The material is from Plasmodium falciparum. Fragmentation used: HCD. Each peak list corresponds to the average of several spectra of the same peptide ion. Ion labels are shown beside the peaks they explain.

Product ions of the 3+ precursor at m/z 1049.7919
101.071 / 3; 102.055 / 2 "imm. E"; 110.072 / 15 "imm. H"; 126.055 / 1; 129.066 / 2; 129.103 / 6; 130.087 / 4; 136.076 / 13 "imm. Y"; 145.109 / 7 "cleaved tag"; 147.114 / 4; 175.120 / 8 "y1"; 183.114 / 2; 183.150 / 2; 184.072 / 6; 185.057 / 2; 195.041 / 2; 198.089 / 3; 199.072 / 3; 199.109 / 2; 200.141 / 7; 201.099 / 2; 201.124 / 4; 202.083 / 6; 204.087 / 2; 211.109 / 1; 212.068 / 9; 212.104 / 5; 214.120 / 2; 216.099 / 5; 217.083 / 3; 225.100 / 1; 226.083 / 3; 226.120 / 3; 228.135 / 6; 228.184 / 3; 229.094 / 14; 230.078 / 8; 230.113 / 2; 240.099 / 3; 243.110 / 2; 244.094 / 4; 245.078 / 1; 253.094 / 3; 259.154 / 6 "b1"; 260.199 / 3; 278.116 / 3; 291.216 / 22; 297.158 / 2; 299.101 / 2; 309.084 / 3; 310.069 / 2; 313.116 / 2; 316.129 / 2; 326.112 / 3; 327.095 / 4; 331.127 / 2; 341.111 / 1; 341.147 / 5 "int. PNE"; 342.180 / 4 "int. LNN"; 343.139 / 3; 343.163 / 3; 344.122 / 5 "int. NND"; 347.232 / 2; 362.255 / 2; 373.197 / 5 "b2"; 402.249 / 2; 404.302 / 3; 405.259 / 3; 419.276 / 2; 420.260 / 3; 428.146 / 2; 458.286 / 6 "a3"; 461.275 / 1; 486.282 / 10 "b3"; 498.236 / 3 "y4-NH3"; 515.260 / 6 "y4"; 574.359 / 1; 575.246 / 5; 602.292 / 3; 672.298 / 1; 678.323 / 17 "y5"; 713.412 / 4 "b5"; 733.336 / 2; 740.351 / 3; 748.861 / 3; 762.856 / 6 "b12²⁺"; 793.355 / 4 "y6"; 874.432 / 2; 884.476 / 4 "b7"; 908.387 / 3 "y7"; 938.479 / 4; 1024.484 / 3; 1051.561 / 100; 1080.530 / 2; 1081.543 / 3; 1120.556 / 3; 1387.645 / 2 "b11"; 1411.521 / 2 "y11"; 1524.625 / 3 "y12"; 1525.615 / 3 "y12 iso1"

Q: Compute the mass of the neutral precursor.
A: The neutral mass is 3146.354 Da, from (m/z − 1.00728) × 3.

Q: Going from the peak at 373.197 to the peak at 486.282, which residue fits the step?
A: Peak-to-peak difference 113.085; matches leucine or isoleucine (L/I), residue mass 113.084.

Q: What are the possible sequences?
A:
- [iTRAQ4plex]-NNLLNNGIC[Carbamidomethyl]DDHVLC[Carbamidomethyl]NNDDDYPNER: 0.99